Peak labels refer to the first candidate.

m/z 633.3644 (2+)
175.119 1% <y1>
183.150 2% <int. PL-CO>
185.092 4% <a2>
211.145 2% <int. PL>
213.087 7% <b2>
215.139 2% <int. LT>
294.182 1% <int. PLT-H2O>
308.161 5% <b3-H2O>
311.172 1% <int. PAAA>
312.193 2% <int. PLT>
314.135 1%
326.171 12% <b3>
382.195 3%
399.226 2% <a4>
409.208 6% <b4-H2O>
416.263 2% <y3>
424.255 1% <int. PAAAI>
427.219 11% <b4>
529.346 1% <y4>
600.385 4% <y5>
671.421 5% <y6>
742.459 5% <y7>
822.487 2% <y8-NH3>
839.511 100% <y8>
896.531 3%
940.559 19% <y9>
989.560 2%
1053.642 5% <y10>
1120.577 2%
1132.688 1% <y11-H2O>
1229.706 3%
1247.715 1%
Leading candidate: DPLTPAAAILQR (99%)
Modified residues: none | Elemental formula: C56H96N16O17 | Calculated mass: 1264.7139 Da | Matched intensity: 93% | Cleavages seen: 9 of 11 | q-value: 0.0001 | Measured neutral mass: 1264.714 Da

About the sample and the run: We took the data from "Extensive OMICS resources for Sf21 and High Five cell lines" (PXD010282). Species listed for the study: Spodoptera frugiperda and Trichoplusia ni. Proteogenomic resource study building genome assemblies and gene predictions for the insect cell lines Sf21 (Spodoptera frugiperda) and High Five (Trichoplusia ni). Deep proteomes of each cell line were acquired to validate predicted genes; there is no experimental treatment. Experimental condition: strain: High Five; material: cells; extract: tryptic peptides, high pH reversed-phase prefractionated; method: MaxQuant Andromeda peak list, HCD FTMS. Enzyme used for proteolysis: trypsin. The software merged each recognised isotope cluster into one peak at charge 1.